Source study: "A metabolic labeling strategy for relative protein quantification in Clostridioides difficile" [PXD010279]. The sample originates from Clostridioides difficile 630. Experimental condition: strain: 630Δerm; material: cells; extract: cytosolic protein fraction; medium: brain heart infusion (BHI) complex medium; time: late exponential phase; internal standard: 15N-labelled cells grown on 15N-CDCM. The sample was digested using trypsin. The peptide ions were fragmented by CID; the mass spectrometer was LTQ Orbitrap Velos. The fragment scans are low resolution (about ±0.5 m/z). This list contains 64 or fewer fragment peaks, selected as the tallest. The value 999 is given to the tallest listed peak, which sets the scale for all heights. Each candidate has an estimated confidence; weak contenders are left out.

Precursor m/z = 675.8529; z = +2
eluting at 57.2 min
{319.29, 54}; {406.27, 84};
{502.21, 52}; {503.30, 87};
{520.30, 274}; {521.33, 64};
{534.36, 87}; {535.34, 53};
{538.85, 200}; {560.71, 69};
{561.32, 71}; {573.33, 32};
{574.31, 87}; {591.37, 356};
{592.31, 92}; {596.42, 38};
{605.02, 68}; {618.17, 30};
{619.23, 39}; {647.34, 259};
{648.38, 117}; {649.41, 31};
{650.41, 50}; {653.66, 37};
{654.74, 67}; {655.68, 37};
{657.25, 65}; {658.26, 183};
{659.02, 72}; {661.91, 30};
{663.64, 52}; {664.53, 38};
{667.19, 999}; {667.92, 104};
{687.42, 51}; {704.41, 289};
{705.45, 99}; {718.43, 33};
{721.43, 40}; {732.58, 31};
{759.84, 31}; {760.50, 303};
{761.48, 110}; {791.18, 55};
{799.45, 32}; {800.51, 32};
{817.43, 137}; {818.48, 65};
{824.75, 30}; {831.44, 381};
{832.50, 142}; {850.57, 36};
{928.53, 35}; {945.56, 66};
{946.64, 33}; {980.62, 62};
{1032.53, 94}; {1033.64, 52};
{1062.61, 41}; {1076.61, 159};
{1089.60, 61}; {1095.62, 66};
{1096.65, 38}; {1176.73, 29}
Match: AAIDYLIANSGSR (prob. 99%)
Modifications: none
Chemical formula: C58H95N17O20
Calculated monoisotopic mass: 1349.6939 Da
Mass error: -2.0 ppm
Backbone bonds with an ion: 10 of 12
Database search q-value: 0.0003
Taxon: Clostridioides difficile
Neutral mass: 1349.691 Da
Residues whose order the peaks leave open: A1-I3
Identified fragments:
{319.29, 54} "y3"; {406.27, 84} "y4";
{502.21, 52} "y5-H2O"; {503.30, 87} "y5-NH3";
{520.30, 274} "y5"; {521.33, 64} "y5 isotope";
{534.36, 87} "b5"; {535.34, 53} "n/a";
{538.85, 200} "n/a"; {560.71, 69} "n/a";
{561.32, 71} "n/a"; {573.33, 32} "y6-H2O";
{574.31, 87} "y6-NH3"; {591.37, 356} "y6";
{592.31, 92} "y6 isotope"; {596.42, 38} "n/a";
{605.02, 68} "n/a"; {618.17, 30} "n/a";
{619.23, 39} "n/a"; {647.34, 259} "b6";
{648.38, 117} "b6 isotope"; {649.41, 31} "n/a";
{650.41, 50} "n/a"; {653.66, 37} "n/a";
{654.74, 67} "n/a"; {655.68, 37} "n/a";
{657.25, 65} "n/a"; {658.26, 183} "n/a";
{659.02, 72} "n/a"; {661.91, 30} "n/a";
{663.64, 52} "n/a"; {664.53, 38} "n/a";
{667.19, 999} "p-H2O++"; {667.92, 104} "n/a";
{687.42, 51} "y7-NH3"; {704.41, 289} "y7";
{705.45, 99} "y7 isotope"; {718.43, 33} "n/a";
{721.43, 40} "n/a"; {732.58, 31} "n/a";
{759.84, 31} "n/a"; {760.50, 303} "b7";
{761.48, 110} "b7 isotope"; {791.18, 55} "n/a";
{799.45, 32} "y8-H2O"; {800.51, 32} "n/a";
{817.43, 137} "y8"; {818.48, 65} "y8 isotope";
{824.75, 30} "n/a"; {831.44, 381} "b8";
{832.50, 142} "b8 isotope"; {850.57, 36} "n/a";
{928.53, 35} "b9-NH3"; {945.56, 66} "b9";
{946.64, 33} "b9 isotope"; {980.62, 62} "y9";
{1032.53, 94} "b10"; {1033.64, 52} "b10 isotope";
{1062.61, 41} "n/a"; {1076.61, 159} "n/a";
{1089.60, 61} "b11"; {1095.62, 66} "y10";
{1096.65, 38} "y10 isotope"; {1176.73, 29} "b12"